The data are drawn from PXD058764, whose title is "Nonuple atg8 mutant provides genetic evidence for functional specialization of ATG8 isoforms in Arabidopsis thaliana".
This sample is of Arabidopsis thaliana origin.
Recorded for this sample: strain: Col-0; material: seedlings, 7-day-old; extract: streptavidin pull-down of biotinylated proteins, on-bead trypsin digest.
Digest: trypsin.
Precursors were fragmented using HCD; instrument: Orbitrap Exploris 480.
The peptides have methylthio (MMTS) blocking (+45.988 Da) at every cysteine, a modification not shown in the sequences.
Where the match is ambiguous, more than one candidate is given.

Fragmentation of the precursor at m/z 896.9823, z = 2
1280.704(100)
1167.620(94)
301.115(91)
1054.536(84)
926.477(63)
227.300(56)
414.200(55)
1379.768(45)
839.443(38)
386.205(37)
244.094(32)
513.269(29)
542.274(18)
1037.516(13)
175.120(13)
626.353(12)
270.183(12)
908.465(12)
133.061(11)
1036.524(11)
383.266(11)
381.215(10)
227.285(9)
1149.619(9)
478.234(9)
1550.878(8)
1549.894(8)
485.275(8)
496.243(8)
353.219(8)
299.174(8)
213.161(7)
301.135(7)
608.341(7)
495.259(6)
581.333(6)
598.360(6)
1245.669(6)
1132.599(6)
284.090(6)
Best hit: DQGLVILQSPTVGYFR
Confidence: 99%
PTMs: none; Chemical formula: C82H129N21O24; Theoretical neutral mass: 1791.9519 Da; Error: -1.1 ppm; Share of listed intensity explained: 85%; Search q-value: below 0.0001; Specificity: one end was not made by the enzyme
Peak assignments: 175.120 -> y1, 542.274 -> y4, 839.443 -> y7, 926.477 -> y8, 1054.536 -> y9, 1167.620 -> y10, 1280.704 -> y11, 1379.768 -> y12, 244.094 -> b2, 301.115 -> b3, 414.200 -> b4, 513.269 -> b5, 626.353 -> b6, 908.465 -> y8-18, 1036.524 -> y9-18, 1037.516 -> y9-17, 1149.619 -> y10-18, 284.090 -> b3-17, 495.259 -> b5-18, 496.243 -> b5-17, 608.341 -> b6-18, 386.205 -> a4, 485.275 -> a5, 598.360 -> a6, 213.161 -> int(LV), 270.183 -> int(GLV), 299.174 -> int(QGL), 383.266 -> int(GLVI)